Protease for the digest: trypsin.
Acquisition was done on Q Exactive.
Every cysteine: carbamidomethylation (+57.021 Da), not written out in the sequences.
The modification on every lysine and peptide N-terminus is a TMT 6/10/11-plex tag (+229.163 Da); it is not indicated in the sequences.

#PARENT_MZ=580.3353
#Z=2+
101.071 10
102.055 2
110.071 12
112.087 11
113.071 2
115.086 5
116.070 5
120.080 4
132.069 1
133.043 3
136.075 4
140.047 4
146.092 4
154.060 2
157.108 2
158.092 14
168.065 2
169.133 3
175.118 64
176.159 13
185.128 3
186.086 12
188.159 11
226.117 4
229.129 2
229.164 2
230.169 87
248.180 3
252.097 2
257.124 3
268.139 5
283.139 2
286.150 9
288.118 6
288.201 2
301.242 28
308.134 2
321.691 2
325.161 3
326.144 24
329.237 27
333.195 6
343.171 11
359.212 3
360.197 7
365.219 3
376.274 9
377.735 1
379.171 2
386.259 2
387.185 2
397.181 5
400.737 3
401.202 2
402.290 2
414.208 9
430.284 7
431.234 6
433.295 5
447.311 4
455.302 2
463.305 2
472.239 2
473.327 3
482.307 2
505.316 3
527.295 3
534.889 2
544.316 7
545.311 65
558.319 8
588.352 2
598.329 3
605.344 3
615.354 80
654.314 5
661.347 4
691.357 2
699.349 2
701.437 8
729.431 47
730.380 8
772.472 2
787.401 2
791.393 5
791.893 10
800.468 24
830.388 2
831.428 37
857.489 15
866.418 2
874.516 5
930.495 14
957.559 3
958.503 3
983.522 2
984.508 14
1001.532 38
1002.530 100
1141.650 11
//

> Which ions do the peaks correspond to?
y1 +R 175.12, y3 +GQ 360.20, y4 +A 431.23, y5 +L 544.32, y6 +A 615.35, y7 +D 730.38, y8 +T 831.43, b1 +V 329.24, b2 +T 430.28, b3 +D 545.31, b5 +AL 729.43, b6 +A 800.47, b7 +G 857.49, y1-H2O 157.11, y1-NH3 158.09, y2-NH3 286.15, y3-NH3 343.17, y4-NH3 414.21, b3-H2O 527.30, a1 301.24, a2 402.29, a5 701.44, a6 772.47, int(AL) 185.13, int(GQ) 186.09, int(AGQ) 257.12, int(TDA) 288.12, int(TDAL) 401.20, imm Q 101.07, imm R-NH3 112.09, cleaved tag 230.17

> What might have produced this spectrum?
VTDALAGQR
ID confidence: firm

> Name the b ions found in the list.
b1, b2, b3, b5, b6 and b7.